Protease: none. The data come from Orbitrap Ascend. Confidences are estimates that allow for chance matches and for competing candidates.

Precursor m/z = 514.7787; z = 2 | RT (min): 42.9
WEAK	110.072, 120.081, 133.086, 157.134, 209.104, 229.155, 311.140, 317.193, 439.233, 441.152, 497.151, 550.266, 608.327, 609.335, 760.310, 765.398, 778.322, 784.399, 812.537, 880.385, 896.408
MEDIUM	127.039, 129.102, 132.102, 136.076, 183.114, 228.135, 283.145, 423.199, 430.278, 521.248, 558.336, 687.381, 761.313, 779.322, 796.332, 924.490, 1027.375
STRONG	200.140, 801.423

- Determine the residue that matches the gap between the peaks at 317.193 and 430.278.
  The spacing comes out at 113.085. That corresponds to leucine or isoleucine (L/I), residue mass 113.084.

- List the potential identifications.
    NLNEQLRAA 99%

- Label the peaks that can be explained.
  200.14 a2, 228.14 b2, 317.19 y3, 430.28 y4, 558.34 y5, 687.38 y6, 784.40 y7-NH3, 801.42 y7

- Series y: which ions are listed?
  y3, y4, y5, y6 and y7.

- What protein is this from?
  Baculoviral IAP repeat-containing protein 1 (NAIP, Q13075), residues 402 to 410.

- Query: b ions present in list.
  b2.